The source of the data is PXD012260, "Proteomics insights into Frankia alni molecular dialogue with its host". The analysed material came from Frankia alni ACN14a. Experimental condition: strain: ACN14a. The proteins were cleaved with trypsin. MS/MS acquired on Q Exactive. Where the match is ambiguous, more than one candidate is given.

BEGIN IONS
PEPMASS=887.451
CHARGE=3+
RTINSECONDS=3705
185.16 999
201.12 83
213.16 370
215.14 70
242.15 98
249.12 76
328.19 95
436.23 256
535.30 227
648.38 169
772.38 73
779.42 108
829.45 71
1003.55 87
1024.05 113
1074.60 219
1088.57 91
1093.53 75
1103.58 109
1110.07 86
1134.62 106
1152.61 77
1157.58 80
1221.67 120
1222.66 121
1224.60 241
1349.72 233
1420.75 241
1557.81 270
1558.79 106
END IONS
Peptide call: LVDDGDFLEVHAQFAQNLIVGFGR
Probability correct: 90%
Modifications: none; Elemental formula: C121H182N32O36; Theoretical neutral mass: 2659.3395 Da; Share of listed intensity explained: 72%; Bonds covered: 10 of 23; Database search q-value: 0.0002; From protein: Propionyl-CoA carboxylase beta chain (PCCase) (Propanoyl-CoA:carbon dioxide ligase) (pcc, Q0RRE6); Protein's organism: Frankia alni; Order taken from the database: L1-V2, D4-V10, A15-L18, G21-R24
Peak annotations:
185.16 a2
213.16 b2
328.19 b3
436.23 y4
535.30 y5
648.38 y6
779.42 y14++
1074.60 y10
1221.67 y11
1222.66 y11 isotope
1224.60 y22++
1349.72 y12
1420.75 y13
1557.81 y14